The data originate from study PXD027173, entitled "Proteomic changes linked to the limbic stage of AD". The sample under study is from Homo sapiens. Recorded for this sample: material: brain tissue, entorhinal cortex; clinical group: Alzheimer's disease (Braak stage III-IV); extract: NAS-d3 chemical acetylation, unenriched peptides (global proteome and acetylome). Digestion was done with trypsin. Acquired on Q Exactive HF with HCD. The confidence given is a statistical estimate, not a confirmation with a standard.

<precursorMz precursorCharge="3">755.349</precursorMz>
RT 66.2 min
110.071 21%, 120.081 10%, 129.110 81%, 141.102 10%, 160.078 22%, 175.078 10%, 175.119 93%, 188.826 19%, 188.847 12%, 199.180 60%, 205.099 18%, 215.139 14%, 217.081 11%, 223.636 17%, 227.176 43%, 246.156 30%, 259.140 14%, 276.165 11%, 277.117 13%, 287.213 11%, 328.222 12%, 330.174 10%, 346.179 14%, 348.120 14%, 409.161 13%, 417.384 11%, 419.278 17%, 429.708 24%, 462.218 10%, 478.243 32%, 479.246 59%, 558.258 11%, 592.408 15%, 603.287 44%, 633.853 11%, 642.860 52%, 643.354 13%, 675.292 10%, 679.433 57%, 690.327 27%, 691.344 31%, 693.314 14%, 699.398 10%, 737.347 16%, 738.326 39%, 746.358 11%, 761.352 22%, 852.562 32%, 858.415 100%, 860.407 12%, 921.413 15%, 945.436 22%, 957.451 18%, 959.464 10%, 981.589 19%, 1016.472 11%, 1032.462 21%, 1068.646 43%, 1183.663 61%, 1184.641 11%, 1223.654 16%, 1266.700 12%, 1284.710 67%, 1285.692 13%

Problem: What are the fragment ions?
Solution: y1 = 175.12, y5 = 603.29, y6 = 690.33, y7 = 761.35, y8 = 858.42, y8(2+) = 429.71, y9 = 945.44, y10 = 1032.46, y19(2+) = 1016.47, b3 = 348.12, b8 = 957.45, y11-H2O(2+) = 558.26, a2 = 205.10

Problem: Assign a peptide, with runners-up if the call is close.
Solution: MTDLQRPDSSTSSPASPAMER (high)

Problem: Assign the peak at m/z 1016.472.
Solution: m/z 1016.472 is due to y19(2+), that is, the last 19 residues (DLQRPDSSTSSPASPAMER), charge 2+.

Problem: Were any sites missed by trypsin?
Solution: There are none.

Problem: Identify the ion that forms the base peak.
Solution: The annotation at m/z 858.415 is y8, which stands for the last 8 residues (PASPAMER), charge 1+.

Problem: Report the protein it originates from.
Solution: Synapsin-3 (SYN3, O14994), residues 22 to 42.